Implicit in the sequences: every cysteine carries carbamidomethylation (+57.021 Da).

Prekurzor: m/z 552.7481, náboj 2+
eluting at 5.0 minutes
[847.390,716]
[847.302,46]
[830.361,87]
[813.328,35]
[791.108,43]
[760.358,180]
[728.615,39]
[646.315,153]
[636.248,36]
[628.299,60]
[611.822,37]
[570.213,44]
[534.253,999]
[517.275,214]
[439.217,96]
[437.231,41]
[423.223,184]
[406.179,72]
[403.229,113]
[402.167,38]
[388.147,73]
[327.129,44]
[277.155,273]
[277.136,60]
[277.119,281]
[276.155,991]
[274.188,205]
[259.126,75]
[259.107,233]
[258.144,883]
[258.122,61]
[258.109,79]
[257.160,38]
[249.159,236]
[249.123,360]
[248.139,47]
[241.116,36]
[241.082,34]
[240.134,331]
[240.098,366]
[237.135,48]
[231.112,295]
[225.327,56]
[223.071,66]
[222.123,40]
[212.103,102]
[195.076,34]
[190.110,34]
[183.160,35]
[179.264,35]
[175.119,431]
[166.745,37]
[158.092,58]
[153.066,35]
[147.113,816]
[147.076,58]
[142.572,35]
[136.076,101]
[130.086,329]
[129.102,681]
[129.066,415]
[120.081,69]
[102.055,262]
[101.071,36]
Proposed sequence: EQSNENEVR
Probability: 99%
Modified residues: none
Chemical formula: C42H69N15O20
Precursor mass error: -2.4 ppm
Matched intensity: 26%
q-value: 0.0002
Observed mass: 1103.482 Da
Order taken from the database: E1-Q2
Marked peaks: y(1) 175.12 | y(2) 274.19 | y(3) 403.23 | y(4) 517.28 | y(5) 646.32 | y(6) 760.36 | y(7) 847.39 | b(2) 258.11 | y(1)-NH3 158.09 | y(2)-NH3 257.16 | y(5)-H2O 628.30 | y(7)-NH3 830.36 | b(2)-H2O 240.10 | b(2)-NH3 241.08 | b(3)-H2O 327.13 | b(5)-H2O 570.21 | a(1) 102.06 | Q immonium 101.07

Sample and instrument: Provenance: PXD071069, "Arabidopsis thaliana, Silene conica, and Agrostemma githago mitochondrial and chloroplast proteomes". Protein cleavage by trypsin. Instrument and fragmentation method: Q Exactive HF, HCD.